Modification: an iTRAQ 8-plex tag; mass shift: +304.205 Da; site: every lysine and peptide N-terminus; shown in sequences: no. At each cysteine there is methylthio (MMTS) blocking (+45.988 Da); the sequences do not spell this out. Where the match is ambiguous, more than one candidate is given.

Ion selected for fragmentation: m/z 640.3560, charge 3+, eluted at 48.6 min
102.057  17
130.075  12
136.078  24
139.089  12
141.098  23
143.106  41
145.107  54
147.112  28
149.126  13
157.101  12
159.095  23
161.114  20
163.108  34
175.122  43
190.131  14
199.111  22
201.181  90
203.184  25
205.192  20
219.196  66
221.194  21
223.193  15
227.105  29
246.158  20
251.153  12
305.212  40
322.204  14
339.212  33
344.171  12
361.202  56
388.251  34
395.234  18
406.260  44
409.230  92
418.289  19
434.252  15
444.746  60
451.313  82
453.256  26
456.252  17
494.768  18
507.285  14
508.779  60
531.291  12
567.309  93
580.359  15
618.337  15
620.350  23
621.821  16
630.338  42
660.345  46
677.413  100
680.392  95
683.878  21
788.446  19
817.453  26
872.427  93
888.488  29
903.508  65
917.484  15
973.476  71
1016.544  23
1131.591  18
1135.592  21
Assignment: FDLHAQPEPEK
How sure: very high
Modifications: only the fixed ones; Molecular formula: C73[13C]14H135N21[15N]2O25; Mass error: +2.7 ppm; Intensity explained: 39%; Bonds covered: 8 of 10; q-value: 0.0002; Source protein: carotenoid 9,10-dioxygenase (Lalb_Chr20g0107981, A0A6A4NMA3); Residues: 332-342; Observed mass: 1918.046 Da; Order taken from the database: F1-D2, P7-E8
Ion assignments: 305.212 -> intact tag; 339.212 -> y3++; 409.230 -> b4++; 444.746 -> b5++; 451.313 -> y1; 507.285 -> y6-H2O++; 508.779 -> b6++; 567.309 -> b2; 580.359 -> y2; 621.821 -> b8++; 677.413 -> y3; 680.392 -> b3; 788.446 -> y4-H2O; 817.453 -> b4; 888.488 -> b5; 903.508 -> y5; 1016.544 -> b6
Probably co-isolated: TPDAVEWR (2+), giving 618.337 -> b3; 660.345 -> y5; 872.427 -> y7; 917.484 -> b6

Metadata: Species in the dataset: Lupinus albus and Lupinus mutabilis. The study asks how sugar starvation and asparagine feeding change the proteome of lupin embryonic axes, with a focus on lipid breakdown, peroxisomes and autophagy. Embryonic axes of white lupin and Andean lupin were isolated from imbibed seeds and cultured for 96 h in the dark on Heller medium with or without 60 mM sucrose, each with or without 35 mM asparagine. Proteins were compared by multiplexed iTRAQ labelling in three independent experiments. Sample conditions: material: embryonic axes; time: 96 h in vitro culture; medium: Heller medium. The proteins were cleaved with trypsin. These spectra were measured on Q Exactive.